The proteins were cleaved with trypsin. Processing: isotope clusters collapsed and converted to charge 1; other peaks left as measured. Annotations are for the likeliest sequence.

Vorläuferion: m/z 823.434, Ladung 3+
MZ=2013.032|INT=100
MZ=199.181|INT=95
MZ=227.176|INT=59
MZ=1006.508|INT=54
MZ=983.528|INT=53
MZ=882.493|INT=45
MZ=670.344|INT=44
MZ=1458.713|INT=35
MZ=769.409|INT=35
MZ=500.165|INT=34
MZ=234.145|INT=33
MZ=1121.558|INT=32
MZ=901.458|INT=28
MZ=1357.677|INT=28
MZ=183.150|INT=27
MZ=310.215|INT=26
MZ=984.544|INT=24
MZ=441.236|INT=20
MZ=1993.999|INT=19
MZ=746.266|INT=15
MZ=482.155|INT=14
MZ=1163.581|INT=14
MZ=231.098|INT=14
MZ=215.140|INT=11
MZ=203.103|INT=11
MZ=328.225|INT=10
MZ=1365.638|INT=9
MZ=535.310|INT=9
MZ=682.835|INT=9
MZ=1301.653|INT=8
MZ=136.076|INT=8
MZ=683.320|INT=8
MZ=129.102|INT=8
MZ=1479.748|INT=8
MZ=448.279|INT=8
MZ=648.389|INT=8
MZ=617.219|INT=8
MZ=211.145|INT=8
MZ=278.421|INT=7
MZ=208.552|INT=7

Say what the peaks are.
y2 +SK 234.145 | y4 +TI 448.279 | y5 +S 535.310 | y6 +L 648.389 | y11 1163.581 | y13 +GH 1357.677 | y14 +T 1458.713 | y17²⁺ +TEI 901.458 | y19²⁺ +PL 1006.508 | y21²⁺ +TE 1121.558 | b2 +IL 227.176 | b3 +T 328.225 | y1-H2O 129.102 | y13-H2O²⁺ 670.344 | y19-H2O 1993.999 | b3-H2O 310.215 | a2 199.181 | int. PL-CO 183.150 | int. TE-CO 203.103 | int. PL 211.145 | int. LT 215.140 | int. TE 231.098 | int. LTEP 441.236

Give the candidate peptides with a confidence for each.
ILTEPLTEITGHSDQGQLSTISK
Assignment confidence: confident, 99%
Other contenders: n/a